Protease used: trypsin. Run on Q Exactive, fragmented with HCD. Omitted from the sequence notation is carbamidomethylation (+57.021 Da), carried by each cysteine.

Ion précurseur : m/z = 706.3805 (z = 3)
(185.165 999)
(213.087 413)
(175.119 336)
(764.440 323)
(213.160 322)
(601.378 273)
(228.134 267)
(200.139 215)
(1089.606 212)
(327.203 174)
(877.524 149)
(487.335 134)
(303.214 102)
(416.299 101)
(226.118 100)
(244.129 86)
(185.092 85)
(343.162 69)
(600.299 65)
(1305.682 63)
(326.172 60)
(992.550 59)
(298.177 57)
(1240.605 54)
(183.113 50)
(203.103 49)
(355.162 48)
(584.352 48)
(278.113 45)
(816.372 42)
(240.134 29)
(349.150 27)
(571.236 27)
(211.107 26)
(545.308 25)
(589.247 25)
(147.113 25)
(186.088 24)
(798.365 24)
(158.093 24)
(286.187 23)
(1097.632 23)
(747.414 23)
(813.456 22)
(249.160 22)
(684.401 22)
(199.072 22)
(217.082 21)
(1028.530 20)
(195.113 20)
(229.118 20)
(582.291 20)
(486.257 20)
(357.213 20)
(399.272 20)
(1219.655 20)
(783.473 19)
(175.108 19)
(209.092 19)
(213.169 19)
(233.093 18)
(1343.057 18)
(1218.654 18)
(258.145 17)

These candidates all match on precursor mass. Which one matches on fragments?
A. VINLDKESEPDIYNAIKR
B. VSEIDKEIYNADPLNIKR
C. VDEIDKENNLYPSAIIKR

It is A, VINLDKESEPDIYNAIKR. Matched b and y ion counts: 16 for A, 3 for B and 3 for C.

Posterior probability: 0.99
Peak labels: y1-NH3 158.093 | y1 175.119 | internal PD-CO 185.092 | a2 185.165 | internal NA 186.088 | internal ES-H2O 199.072 | y3-NH3++ 200.139 | internal PD 213.087 | b2 213.160 | internal ES 217.082 | internal IN 228.134 | internal LD 229.118 | internal KE-H2O 240.134 | internal DK 244.129 | internal KE 258.145 | internal YN 278.113 | y2-NH3 286.187 | y2 303.214 | internal PDI 326.172 | b3 327.203 | internal NLD 343.162 | internal YNA 349.150 | internal LDK 357.213 | y3-NH3 399.272 | y3 416.299 | internal LDKE 486.257 | y4 487.335 | y9++ 545.308 | y5-NH3 584.352 | y5 601.378 | y6-NH3 747.414 | y6 764.440 | y7 877.524 | y8 992.550 | b9 1028.530 | y9 1089.606 | y10 1218.654 | y10 iso1 1219.655 | b11 1240.605 | y11 1305.682